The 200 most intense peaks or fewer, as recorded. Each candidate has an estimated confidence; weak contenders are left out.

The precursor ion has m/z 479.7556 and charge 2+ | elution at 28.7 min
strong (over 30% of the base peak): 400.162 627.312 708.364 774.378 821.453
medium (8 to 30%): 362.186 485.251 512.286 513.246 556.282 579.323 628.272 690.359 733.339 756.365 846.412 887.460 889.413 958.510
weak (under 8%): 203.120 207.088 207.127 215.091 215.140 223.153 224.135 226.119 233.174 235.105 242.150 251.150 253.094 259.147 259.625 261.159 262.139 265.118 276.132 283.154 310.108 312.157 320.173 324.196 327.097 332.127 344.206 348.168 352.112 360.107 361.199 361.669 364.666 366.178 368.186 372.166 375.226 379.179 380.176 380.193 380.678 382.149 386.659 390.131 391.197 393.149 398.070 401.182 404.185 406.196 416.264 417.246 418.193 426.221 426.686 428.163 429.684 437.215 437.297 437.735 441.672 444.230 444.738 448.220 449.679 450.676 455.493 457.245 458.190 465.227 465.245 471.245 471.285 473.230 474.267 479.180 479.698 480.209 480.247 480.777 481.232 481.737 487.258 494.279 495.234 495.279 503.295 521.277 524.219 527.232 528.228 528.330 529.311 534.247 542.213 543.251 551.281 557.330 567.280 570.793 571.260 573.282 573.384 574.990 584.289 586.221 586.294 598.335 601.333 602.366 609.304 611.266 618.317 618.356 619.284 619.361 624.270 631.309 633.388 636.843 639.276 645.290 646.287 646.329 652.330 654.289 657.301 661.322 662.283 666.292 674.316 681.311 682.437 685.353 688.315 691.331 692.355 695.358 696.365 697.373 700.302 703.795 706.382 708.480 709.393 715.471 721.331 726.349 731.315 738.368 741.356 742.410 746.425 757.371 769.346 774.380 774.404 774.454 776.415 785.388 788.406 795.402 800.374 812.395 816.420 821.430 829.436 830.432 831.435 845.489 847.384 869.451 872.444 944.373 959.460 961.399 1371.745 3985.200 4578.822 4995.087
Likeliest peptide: AIFDHIDK [0.99]
Modified residues: none; Formula: C44H67N11O13; Monoisotopic mass: 957.4920 Da; Precursor error: +4.9 ppm; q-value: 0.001; Measured neutral mass: 957.497 Da; Residues the ladder does not order: none
Identified fragments: 262.14 (y2 +DK); 375.23 (y3 +I); 512.29 (y4 +H); 627.31 (y5 +D); 774.38 (y6 +F); 887.46 (y7 +I); 444.23 (y7++); 584.29 (b5); 697.37 (b6 +I); 812.40 (b7 +D); 494.28 (y4-H2O); 609.30 (y5-H2O); 756.37 (y6-H2O); 379.18 (y6-NH3++); 869.45 (y7-H2O); 471.25 (prec-NH3++); 366.18 (internal-DHI); 400.16 (internal-FDH); 513.25 (internal-IFDH); 757.37 (y6-H2O M+1)

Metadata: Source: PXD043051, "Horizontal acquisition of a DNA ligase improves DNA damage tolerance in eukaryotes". Species: Adineta vaga. For digestion, trypsin was used. The instrument in this experiment was timsTOF Pro.